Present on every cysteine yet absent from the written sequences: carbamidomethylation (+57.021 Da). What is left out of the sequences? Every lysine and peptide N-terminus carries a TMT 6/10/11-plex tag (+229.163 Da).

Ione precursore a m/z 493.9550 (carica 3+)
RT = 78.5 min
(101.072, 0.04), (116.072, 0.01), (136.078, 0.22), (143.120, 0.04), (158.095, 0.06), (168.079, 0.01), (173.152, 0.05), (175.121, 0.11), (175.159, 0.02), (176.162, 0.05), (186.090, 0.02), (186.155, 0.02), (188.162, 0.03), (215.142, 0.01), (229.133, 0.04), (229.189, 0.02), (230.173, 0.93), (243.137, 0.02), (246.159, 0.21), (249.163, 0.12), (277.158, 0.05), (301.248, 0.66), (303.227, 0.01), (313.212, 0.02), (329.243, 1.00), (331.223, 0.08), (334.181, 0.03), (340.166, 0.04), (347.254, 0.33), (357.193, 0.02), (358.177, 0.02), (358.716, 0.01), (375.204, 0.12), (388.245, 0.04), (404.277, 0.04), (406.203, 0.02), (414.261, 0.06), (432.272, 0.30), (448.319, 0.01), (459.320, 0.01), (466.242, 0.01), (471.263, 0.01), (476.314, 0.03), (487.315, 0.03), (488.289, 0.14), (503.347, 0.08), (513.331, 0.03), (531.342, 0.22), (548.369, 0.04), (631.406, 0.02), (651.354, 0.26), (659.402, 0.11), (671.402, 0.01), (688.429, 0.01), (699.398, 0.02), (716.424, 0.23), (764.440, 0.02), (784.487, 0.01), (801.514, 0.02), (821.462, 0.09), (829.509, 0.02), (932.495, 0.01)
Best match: TTVQGIYIEAR (prob. 0.99)
Molecular formula: C63[13C]4H111N16[15N]O20 | Theoretical neutral mass: 1478.8296 Da | Precursor error: +9.2 ppm | Explained intensity: 57% | Cleavages seen: 10 of 10 | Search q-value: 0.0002 | Source protein: UPF0251 protein Dhaf_1981 (Dhaf_1981, B8FRA6) | Location: 64-74
Fragment matches:
y1: 175.12
y2: 246.16
y3: 375.20
y4: 488.29
y5: 651.35
y6: 764.44
y7: 821.46
b1: 331.22
b2: 432.27
b3: 531.34
b4: 659.40
b5: 716.42
b6: 829.51
y1-NH3: 158.10
y2-NH3: 229.13
y3-H2O: 357.19
y3-NH3: 358.18
y4-NH3: 471.26
y8-NH3: 932.50
b2-H2O: 414.26
b3-H2O: 513.33
b5-NH3: 699.40
a1: 303.23
a2: 404.28
a3: 503.35
a4: 631.41
a5: 688.43
a6: 801.51
int. GIY: 334.18
int. YIE: 406.20
Q immonium: 101.07
Y immonium: 136.08
tag ion: 230.17

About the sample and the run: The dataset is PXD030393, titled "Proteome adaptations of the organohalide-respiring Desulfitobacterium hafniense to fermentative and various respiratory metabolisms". In terms of species, the sample is from Desulfitobacterium hafniense DCB-2. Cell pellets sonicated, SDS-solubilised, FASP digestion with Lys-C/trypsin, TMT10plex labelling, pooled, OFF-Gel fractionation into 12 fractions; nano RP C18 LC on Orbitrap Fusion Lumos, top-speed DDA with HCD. Sample details: strain: DCB-2; material: cells; extract: OFF-Gel peptide fraction; fraction: 07. The proteins were cleaved with trypsin. Which instrument and fragmentation? Orbitrap Fusion Lumos and HCD.